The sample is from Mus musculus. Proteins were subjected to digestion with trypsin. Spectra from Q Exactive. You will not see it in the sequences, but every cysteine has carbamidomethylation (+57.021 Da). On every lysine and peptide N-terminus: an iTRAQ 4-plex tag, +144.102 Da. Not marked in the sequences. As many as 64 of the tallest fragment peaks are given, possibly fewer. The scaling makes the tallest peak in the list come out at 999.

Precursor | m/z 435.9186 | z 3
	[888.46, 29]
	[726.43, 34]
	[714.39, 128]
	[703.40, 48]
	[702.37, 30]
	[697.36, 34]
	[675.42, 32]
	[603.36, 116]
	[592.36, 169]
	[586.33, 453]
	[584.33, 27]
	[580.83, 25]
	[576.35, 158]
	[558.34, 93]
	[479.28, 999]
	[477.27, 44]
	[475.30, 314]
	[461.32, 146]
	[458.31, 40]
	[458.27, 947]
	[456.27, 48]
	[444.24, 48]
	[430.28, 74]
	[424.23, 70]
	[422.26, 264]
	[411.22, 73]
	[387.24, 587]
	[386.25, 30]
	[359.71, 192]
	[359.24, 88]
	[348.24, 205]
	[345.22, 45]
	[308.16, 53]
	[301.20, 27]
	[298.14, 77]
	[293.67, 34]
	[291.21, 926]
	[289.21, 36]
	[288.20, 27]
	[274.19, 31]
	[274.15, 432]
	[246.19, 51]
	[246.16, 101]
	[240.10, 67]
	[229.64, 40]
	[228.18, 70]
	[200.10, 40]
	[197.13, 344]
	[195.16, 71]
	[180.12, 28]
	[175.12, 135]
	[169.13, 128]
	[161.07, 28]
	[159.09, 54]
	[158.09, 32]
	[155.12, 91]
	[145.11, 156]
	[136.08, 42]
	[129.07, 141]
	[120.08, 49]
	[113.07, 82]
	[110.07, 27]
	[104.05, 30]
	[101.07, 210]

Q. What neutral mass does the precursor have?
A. With 1.00728 as the proton mass, (m/z − 1.00728) × 3 = 1304.734 Da.

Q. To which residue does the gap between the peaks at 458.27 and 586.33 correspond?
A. The peaks are 128.06 apart, matching glutamine (Q) with residue mass 128.06.

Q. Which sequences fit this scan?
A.
- EIAQQLGMK (firm)

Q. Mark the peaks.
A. 291.21 [y1]; 422.26 [y2]; 479.28 [y3]; 592.36 [y4]; 274.15 [b1]; 387.24 [b2]; 458.27 [b3]; 586.33 [b4]; 714.39 [b5]; 274.19 [y1-NH3]; 703.40 [y5-NH3]; 697.36 [b5-NH3]; 246.16 [a1]; 359.24 [a2]; 430.28 [a3]; 558.34 [a4]; 200.10 [internal AQ]; 101.07 [imm Q]; 104.05 [imm M]; 145.11 [intact tag]

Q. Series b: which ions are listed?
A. b1, b2, b3, b4 and b5.

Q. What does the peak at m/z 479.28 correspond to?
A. The identity of the m/z 479.28 peak is y3: the last 3 residues (GMK), charge 1+.